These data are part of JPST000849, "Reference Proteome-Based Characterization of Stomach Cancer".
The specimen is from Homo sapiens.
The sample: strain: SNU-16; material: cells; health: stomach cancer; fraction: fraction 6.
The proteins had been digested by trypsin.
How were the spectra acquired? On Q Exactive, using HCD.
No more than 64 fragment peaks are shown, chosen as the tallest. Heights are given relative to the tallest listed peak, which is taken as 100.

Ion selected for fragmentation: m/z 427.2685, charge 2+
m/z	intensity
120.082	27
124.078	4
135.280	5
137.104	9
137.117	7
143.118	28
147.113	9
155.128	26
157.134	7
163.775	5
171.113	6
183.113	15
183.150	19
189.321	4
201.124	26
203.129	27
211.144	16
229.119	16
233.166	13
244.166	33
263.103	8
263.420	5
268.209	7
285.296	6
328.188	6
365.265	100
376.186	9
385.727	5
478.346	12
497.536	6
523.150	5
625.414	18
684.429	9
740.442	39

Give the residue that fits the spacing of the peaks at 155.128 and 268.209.
gap=113.081; residue=leucine or isoleucine (L/I); residue mass=113.084

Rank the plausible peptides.
LDFLPLK(+8) - 99%

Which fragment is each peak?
[(155.13, "y1"), (268.21, "y2"), (365.27, "y3"), (478.35, "y4"), (625.41, "y5"), (740.44, "y6"), (229.12, "b2"), (376.19, "b3"), (137.12, "y1-H2O"), (201.12, "a2"), (183.15, "internal LP-CO"), (211.14, "internal LP"), (263.10, "internal DF"), (120.08, "immonium F")]